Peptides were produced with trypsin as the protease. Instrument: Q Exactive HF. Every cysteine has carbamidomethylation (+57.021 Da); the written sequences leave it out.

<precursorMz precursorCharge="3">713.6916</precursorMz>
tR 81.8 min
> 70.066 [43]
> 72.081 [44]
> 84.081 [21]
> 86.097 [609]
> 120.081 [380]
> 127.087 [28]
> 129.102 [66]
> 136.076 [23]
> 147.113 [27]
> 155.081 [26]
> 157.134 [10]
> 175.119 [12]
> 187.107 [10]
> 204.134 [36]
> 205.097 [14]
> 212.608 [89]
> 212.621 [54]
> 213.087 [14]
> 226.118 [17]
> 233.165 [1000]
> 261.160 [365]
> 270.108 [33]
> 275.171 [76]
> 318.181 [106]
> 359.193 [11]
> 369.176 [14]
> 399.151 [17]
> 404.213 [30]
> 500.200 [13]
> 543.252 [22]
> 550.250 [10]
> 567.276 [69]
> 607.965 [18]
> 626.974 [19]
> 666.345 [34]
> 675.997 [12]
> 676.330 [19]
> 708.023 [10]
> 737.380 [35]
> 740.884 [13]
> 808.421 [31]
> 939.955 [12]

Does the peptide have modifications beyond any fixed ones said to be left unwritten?
Nope.

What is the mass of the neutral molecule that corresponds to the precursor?
2138.053 Da. Working: subtract the proton mass 1.00728 from the m/z, then multiply by 3.

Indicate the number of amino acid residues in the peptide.
Residues: 20.

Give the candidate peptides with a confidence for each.
LFGPDETESNKLAAVYEAGK
Estimated confidence: 0.99
Not ruled out: -

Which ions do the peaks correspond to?
233.165  a2
86.097  Imm-L/I
120.081  Imm-F
261.160  b2
318.181  b3
275.171  y3
567.276  y5
129.102  y1-H2O
72.081  Imm-V
70.066  Imm-P
204.134  y2
737.380  y7
666.345  y6
270.108  GPD internal
808.421  y8
404.213  y4
127.087  GP-CO internal
147.113  y1
155.081  GP internal
136.076  Imm-Y
84.081  Imm-K-NH3
676.330  y19^3 iso1
626.974  y18^3
607.965  y17^3
399.151  GPDE internal
213.087  PD internal
205.097  FG internal
740.884  y14^2
675.997  y19^3
939.955  y18^2
550.250  y5-NH3
187.107  y2-NH3